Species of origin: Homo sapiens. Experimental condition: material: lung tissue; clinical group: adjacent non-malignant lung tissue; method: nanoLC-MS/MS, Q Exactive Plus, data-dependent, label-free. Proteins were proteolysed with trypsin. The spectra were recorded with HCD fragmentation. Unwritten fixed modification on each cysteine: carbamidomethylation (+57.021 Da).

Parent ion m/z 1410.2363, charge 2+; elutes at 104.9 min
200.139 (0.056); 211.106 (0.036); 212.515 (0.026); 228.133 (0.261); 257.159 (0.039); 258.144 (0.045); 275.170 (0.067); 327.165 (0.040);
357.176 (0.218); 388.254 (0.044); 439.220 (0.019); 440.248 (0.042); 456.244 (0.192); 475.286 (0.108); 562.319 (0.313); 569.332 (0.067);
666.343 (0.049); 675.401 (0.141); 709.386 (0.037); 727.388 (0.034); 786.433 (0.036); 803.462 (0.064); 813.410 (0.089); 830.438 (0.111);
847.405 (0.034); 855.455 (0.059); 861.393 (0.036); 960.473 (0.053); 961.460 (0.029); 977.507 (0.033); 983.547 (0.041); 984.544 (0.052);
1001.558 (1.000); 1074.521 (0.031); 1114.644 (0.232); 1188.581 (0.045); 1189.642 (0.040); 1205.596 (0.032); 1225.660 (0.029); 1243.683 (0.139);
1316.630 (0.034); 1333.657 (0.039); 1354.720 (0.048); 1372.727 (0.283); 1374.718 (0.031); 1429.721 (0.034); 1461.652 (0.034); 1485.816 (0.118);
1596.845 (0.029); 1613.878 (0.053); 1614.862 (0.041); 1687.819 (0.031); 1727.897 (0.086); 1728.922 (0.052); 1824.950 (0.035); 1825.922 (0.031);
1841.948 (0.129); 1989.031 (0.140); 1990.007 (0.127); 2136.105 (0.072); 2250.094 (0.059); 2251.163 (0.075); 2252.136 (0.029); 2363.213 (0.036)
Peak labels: 200.139: a2, 211.106: b2-NH3, 228.133: b2, 257.159: y2-H2O, 258.144: y2-NH3, 275.170: y2, 327.165: int PTQ, 357.176: b3, 388.254: y3, 439.220: b4-NH3, 440.248: int LPTQ, 456.244: b4, 475.286: y4, 562.319: y5, 569.332: b5, 666.343: b6-NH3, 675.401: y6, 786.433: y7-NH3, 803.462: y7, 813.410: b7-NH3, 830.438: b7, 855.455: y15-H2O^2, 960.473: b8-NH3, 977.507: b8, 983.547: y9-H2O, 984.544: y9-NH3, 1001.558: y9, 1074.521: b9-NH3, 1114.644: y10, 1188.581: b10-NH3, 1205.596: b10, 1225.660: y11-H2O, 1243.683: y11, 1316.630: b11-NH3, 1333.657: b11, 1354.720: y12-H2O, 1372.727: y12, 1429.721: b12-NH3, 1485.816: y13, 1596.845: y14-NH3, 1613.878: y14, 1727.897: y15, 1824.950: y16-NH3, 1841.948: y16, 1989.031: y17, 2136.105: y18, 2363.213: y20
Suggested sequence: NLEVLNFFNNQIEELPTQISSLQK as its M+1 isotope
Est. probability: 90%
Theoretical neutral mass: 2817.4549 Da
Intensity explained: 87%
Bond coverage: 20 of 23
Species: Homo sapiens
Precursor neutral mass: 2818.458 Da (M+1 peak)